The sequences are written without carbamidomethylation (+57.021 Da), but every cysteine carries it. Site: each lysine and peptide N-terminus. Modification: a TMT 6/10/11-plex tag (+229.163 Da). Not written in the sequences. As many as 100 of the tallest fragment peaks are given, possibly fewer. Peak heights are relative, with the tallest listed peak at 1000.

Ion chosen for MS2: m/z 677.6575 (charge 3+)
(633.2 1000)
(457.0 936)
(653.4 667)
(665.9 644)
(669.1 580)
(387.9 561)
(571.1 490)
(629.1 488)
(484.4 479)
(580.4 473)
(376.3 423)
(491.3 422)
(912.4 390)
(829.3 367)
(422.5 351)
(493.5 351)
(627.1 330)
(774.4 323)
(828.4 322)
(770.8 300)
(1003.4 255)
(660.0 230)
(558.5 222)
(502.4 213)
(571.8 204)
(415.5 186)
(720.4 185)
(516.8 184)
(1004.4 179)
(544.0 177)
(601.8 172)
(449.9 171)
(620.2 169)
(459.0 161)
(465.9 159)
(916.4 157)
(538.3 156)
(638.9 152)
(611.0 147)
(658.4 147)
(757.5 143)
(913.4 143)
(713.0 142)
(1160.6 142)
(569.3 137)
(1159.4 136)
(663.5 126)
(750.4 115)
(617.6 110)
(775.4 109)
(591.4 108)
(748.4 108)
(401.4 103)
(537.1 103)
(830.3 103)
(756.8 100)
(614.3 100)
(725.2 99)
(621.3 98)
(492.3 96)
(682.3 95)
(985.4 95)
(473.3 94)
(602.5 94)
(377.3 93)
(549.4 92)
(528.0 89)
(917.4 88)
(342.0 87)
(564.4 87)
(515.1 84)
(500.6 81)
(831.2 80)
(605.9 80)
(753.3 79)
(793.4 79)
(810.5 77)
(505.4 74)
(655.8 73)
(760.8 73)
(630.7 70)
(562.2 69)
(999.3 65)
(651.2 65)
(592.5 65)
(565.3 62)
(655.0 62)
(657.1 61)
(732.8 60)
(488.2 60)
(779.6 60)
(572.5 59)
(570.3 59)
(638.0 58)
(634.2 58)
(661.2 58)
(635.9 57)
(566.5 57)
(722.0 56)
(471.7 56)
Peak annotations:
376.3: y1
491.3: y2
774.4: y4
387.9: y4++
558.5: y7++
601.8: y8++
569.3: b3
682.3: b4
829.3: b5
415.5: b5++
916.4: b6
459.0: b6++
1003.4: b7
502.4: b7++
770.8: b11++
828.4: b12++
465.9: y6-H3PO4++
580.4: b9-H3PO4++
722.0: b11-H3PO4++
779.6: b12-H3PO4++
629.1: b10-H3PO4++ or b9++
377.3: y1 isotope
492.3: y2 isotope
570.3: b3 isotope
775.4: y4 isotope
830.3: b5 isotope
917.4: b6 isotope
1004.4: b7 isotope
Assignment: HSDLFSSSS(+79.97)PWDK
Conf.: 75%
Other candidates: HSDLFSSS(+79.97)SPWDK 20%
The doubt is over which residue is modified.
Measured neutral mass: 2029.951 Da

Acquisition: The sample was sourced from Homo sapiens. The peptides come from proteins digested with trypsin. The mass spectrometer used was Orbitrap Fusion Lumos, with CID as the fragmentation method. Fragment tolerance: 0.5 m/z.